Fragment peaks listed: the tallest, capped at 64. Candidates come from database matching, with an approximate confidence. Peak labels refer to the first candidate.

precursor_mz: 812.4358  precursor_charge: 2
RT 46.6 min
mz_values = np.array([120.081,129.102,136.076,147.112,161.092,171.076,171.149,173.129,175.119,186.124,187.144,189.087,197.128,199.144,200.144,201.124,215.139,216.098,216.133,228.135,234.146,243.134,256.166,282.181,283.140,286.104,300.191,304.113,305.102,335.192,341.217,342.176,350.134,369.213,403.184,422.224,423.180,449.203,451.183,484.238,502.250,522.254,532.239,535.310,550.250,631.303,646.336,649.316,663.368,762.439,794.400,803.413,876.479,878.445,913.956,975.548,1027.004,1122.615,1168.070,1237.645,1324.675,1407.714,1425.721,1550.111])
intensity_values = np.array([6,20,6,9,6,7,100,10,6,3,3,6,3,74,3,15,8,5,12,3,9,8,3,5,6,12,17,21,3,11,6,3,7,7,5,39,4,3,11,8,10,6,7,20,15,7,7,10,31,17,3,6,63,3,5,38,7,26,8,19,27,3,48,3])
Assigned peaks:
- 147.11: y1 +K
- 234.15: y2 +S
- 335.19: y3 +T
- 422.22: y4 +S
- 535.31: y5 +I
- 663.37: y6 +Q
- 762.44: y7 +V
- 876.48: y8 +N
- 975.55: y9 +V
- 1122.62: y10 +F
- 1237.65: y11 +D
- 1324.68: y12 +S
- 1425.72: y13 +T
- 199.14: b2 +VV
- 300.19: b3 +T
- 502.25: b5 +SD
- 649.32: b6 +F
- 129.10: y1-H2O
- 216.13: y2-H2O
- 646.34: y6-NH3
- 1407.71: y13-H2O
- 282.18: b3-H2O
- 369.21: b4-H2O
- 484.24: b5-H2O
- 631.30: b6-H2O
- 171.15: a2
- 161.09: internal-TS-CO
- 171.08: internal-TS-H2O
- 173.13: internal-VT-CO
- 189.09: internal-TS
- 201.12: internal-VT
- 228.14: internal-VQ
- 286.10: internal-TSD-H2O
- 304.11: internal-TSD
- 341.22: internal-VQI
- 342.18: internal-NVQ
- 350.13: internal-SDF
- 403.18: internal-VTSD
- 449.20: internal-SDFV
- 451.18: internal-TSDF
- 120.08: imm F
Possible peptides:
  VVTSDFVNVQISTSK (99%)
Molecular formula: C71H118N18O25
Mass error: +3.4 ppm
Intensity explained: 86%
Bond coverage: 13 of 14
Protein: CAP-Gly domain-containing protein (PSYICH_LOCUS4911, A0A9P0CQ96)
Position in protein: 6-20
Species: Psylliodes chrysocephalus
Observed mass: 1622.857 Da
Order not fixed by the main ion series: none

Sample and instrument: The sample was sourced from Psylliodes chrysocephalus. Sample details: material: whole body, adult females (pool of 4). The proteins had been digested by trypsin. For these measurements the instrument was Q Exactive and fragmentation was done by HCD.